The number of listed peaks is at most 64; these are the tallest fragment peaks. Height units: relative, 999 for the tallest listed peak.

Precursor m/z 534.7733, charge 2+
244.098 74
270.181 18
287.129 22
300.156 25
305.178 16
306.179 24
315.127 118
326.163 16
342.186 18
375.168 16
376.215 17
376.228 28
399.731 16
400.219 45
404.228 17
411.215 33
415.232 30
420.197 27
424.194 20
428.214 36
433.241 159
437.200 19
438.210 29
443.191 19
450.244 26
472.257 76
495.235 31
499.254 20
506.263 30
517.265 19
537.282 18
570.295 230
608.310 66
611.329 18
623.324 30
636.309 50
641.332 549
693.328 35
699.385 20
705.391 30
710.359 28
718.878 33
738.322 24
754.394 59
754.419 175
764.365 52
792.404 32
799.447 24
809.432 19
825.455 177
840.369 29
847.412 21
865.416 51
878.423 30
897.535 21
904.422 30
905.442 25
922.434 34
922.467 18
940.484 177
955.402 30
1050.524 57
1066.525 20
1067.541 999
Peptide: GADAIAHGATGK, probability 0.99
PTMs: none; Molecular formula: C44H73N15O16; Calculated mass: 1067.5360 Da; Mass error: -3.7 ppm; Bond coverage: 11 of 11; Organism: Akkermansia muciniphila; Residues the ladder does not order: none
Annotated peaks: y3 (305.178); y4 (376.215); y5 (433.241); y6 (570.295); y7 (641.332); y8 (754.419); y9 (825.455); y10 (940.484); y11 2+ (506.263); b3 (244.098); b4 (315.127); b5 (428.214); b6 (499.254); b7 (636.309); b8 (693.328); b9 (764.365); b10 (865.416); b11 (922.434); y5-H2O (415.232); y7-H2O (623.324); y9-H2O 2+ (404.228); y10-H2O (922.467); b10-H2O (847.412); b11-H2O (904.422); a5 (400.219); a7 (608.310); int. DAI (300.156)

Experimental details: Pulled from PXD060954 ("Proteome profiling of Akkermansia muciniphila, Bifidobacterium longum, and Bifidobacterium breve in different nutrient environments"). The origin of the sample is Akkermansia muciniphila ATCC BAA-835. Experimental condition: strain: ATCC BAA-835; treatment: monoculture; medium: BHI base medium; material: cell pellet; time: 24 h. Digestion: trypsin. The mass spectrometer used for acquisition was timsTOF Pro.